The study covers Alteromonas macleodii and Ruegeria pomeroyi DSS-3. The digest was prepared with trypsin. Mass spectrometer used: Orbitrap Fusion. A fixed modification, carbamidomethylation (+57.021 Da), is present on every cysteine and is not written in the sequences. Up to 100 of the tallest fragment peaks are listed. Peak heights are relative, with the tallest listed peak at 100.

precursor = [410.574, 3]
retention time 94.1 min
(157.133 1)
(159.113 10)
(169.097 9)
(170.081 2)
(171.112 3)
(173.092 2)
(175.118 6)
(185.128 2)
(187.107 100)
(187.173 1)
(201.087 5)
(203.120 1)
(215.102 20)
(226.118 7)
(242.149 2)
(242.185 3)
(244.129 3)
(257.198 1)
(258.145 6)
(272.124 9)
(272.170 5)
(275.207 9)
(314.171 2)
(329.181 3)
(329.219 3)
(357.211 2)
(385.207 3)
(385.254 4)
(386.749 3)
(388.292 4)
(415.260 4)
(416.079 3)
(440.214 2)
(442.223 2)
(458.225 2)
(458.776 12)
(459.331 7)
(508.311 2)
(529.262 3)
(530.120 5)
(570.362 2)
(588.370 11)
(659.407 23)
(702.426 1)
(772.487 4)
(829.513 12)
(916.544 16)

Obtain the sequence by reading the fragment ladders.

Neutral precursor mass: 1228.700 Da, from m/z 410.574 at charge 3+.

For the y series, read from the C-terminus and start from water plus a proton (19.018):
y2 275.207: +256.189 = a gap consistent with K + K
y3 388.292: +113.085 = L/I
y4 459.331: +71.039 = A
y5 588.370: +129.039 = E
y6 659.407: +71.037 = A
y7 772.487: +113.080 = L/I
y8 829.513: +57.026 = G
y9 916.544: +87.031 = S
What is left from the last y ion to MH+: 313.16 = residues not identified by this step

In the b series, reading runs from the N-terminus and begins at a proton (1.007):
b2 215.102: +214.095 = a mass that would fit D + V
b3 314.171: +99.069 = V
b5 458.225: +144.054 = a mass that would fit G + S

Sequence with mass gaps: [214.095 Da]VSGLAEAL[256.189 Da]. Read L as L or I.

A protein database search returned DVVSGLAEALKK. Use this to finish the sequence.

DV weighs 214.095, for the gap of 214.095.
KK weighs 256.190, for the gap of 256.189.
The whole peptide comes to 1228.703 Da, against 1228.700 measured.

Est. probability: 0.99
Peak identities: a2 at 187.107 | y6 at 659.407 | b2 at 215.102 | y9 at 916.544 | y8 at 829.513 | y9²⁺ at 458.776 | y5 at 588.370 | y2 at 275.207 | AEA internal at 272.124 | y4 at 459.331 | VSG-H2O internal at 226.118 | SGL internal at 258.145 | AE internal at 201.087 | y7 at 772.487 | y3 at 388.292 | y8²⁺ at 415.260 | y7²⁺ at 386.749 | LK internal at 242.185 | LAEA internal at 385.207 | VSG internal at 244.129 | GL internal at 171.112 | SGLA internal at 329.181 | b3 at 314.171 | b5 at 458.225 | GLA internal at 242.149 | y10²⁺ at 508.311 | AE-CO internal at 173.092 | b5-H2O at 440.214 | y5-H2O at 570.362 | LA internal at 185.128 | VSGL internal at 357.211 | y2-H2O at 257.198 | LA-CO internal at 157.133